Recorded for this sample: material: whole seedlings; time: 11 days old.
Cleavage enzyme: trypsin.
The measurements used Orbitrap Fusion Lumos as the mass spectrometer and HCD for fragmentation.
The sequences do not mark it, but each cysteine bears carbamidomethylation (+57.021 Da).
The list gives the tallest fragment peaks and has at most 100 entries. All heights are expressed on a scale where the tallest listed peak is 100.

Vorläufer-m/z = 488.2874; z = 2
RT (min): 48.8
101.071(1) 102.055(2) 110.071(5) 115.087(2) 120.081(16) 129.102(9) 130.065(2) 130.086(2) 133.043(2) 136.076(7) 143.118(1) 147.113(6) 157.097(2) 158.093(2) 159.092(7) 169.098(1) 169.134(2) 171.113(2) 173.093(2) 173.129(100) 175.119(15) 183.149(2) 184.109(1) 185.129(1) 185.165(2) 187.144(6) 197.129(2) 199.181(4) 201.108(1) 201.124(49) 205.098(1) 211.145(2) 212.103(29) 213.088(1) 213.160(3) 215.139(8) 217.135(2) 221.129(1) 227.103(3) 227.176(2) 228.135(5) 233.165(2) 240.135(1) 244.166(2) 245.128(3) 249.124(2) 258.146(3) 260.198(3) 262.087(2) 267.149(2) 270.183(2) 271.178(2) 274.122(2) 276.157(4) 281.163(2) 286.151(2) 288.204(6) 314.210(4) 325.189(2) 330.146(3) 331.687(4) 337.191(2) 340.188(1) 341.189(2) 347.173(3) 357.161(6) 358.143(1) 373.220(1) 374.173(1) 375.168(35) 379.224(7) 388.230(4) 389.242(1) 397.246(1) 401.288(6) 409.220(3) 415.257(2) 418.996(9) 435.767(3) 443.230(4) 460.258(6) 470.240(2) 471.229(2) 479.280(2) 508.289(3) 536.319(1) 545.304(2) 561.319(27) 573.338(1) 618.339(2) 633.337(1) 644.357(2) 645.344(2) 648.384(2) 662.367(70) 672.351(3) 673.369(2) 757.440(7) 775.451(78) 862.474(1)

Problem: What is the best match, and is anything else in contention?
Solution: SLLTCILR
Confidence: firm, 99%

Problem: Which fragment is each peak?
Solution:
| m/z | ion |
|---|---|
| 133.043 | C(cam) immonium |
| 158.093 | y1-NH3 |
| 173.129 | a2 |
| 175.119 | y1 |
| 187.144 | internal-LT-CO |
| 197.129 | internal-LT-H2O |
| 199.181 | internal-LL-CO |
| 201.124 | b2 |
| 215.139 | internal-LT |
| 227.176 | internal-LL |
| 262.087 | internal-TC |
| 271.178 | y2-NH3 |
| 274.122 | internal-CI |
| 281.163 | y4++ |
| 288.204 | y2 |
| 314.210 | b3 |
| 331.687 | y5++ |
| 357.161 | internal-LTC-H2O |
| 375.168 | internal-LTC |
| 379.224 | y6-H2O++ |
| 388.230 | y6++ |
| 397.246 | b4-H2O |
| 401.288 | y3 |
| 415.257 | b4 |
| 435.767 | y7-H2O++ |
| 479.280 | p-H2O++ |
| 561.319 | y4 |
| 644.357 | y5-H2O |
| 645.344 | y5-NH3 |
| 662.367 | y5 |
| 757.440 | y6-H2O |
| 775.451 | y6 |

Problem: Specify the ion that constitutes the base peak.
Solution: That peak, m/z 173.129, is a2: the first 2 residues (SL), charge 1+, minus CO.

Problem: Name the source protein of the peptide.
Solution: DUF7725 domain-containing protein (Q9FJC2), residues 592 to 599 (shared; other genes: 2).

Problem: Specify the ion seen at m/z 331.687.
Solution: The signal at m/z 331.687 corresponds to y5++, namely the last 5 residues (TCILR), charge 2+.